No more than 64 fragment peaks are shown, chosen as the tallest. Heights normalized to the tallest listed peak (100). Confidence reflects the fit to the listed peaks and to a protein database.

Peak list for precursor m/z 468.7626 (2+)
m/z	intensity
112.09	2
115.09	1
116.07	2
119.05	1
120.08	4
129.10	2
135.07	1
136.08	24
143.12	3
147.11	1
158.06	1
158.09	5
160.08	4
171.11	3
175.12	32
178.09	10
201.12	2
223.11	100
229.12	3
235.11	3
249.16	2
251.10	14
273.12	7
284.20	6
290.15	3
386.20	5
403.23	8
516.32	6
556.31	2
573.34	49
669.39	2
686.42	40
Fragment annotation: 175.12 -> y1, 290.15 -> y2, 403.23 -> y3, 516.32 -> y4, 573.34 -> y5, 686.42 -> y6, 251.10 -> b2, 158.09 -> y1-NH3, 273.12 -> y2-NH3, 386.20 -> y3-NH3, 556.31 -> y5-NH3, 669.39 -> y6-NH3, 223.11 -> a2, 143.12 -> int(LG-CO), 171.11 -> int(LG), 201.12 -> int(ID-CO), 229.12 -> int(ID), 284.20 -> int(LGI), 112.09 -> imm R-NH3, 136.08 -> imm Y
Peptide candidates:
- SYLGIIDR | firm
Molecular formula: C42H69N11O13
Explained intensity: 90%
Cleavages seen: 6 of 7
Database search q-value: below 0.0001
Protein: ATPase (FUT82_06440, A0A0B7GUZ4)
Location: 61-68
Observed mass: 935.511 Da

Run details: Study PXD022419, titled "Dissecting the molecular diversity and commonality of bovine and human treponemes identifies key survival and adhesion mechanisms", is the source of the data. Cell pellets lysed in SDS/DTT with heating and sonication, FASP digestion with trypsin, desalted; nanoLC on a 50 cm C18 column with a 90 min gradient; Q Exactive data-dependent top-10 HCD. Conditions of this sample: material: cell pellet. Digestion enzyme: trypsin. Spectra from Q Exactive.